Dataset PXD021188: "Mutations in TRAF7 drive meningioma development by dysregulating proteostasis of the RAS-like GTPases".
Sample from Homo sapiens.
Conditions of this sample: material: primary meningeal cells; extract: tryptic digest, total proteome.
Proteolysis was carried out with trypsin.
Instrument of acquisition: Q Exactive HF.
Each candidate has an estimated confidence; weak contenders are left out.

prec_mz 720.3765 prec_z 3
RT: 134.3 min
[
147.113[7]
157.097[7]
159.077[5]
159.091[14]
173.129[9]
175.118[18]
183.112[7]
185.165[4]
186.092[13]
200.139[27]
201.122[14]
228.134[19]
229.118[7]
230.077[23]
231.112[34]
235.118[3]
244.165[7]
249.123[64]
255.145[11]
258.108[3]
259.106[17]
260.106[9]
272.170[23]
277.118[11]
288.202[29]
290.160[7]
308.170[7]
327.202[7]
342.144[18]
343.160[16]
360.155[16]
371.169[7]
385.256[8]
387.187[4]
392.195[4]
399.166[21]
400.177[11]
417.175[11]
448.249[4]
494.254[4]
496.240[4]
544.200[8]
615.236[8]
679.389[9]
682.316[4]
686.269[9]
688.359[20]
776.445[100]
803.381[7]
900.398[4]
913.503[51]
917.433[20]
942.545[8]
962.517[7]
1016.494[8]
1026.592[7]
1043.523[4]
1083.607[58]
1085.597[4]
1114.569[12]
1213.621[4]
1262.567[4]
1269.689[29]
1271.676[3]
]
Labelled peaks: 175.118 y1, 272.170 y2, 385.256 y3, 679.389 y5, 776.445 y6, 913.503 y7, 1026.592 y8, 1083.607 y9, 1269.689 y10, 277.118 b2, 255.145 y2-NH3, 259.106 b2-H2O, 360.155 b3-H2O, 417.175 b4-H2O, 249.123 a2, 159.077 int(TG), 200.139 int(NL-CO), 201.122 int(ID-CO), 228.134 int(NL), 229.118 int(ID), 230.077 int(DN), 235.118 int(HP), 308.170 int(GIH), 343.160 int(IDN), 387.187 int(TGID), 392.195 int(PFF), 159.091 imm(W)
Ranking:
  EFTGIDNLWGIHPFFIPR (99%)
Mods: none; Elemental formula: C105H147N25O25; Error: +3.6 ppm; Share of listed intensity explained: 62%; Bond coverage: 10 of 17; Source protein: Midasin (MDN1, Q9NU22); Position in protein: 1696-1713; Taxon: Homo sapiens; Measured neutral mass: 2158.108 Da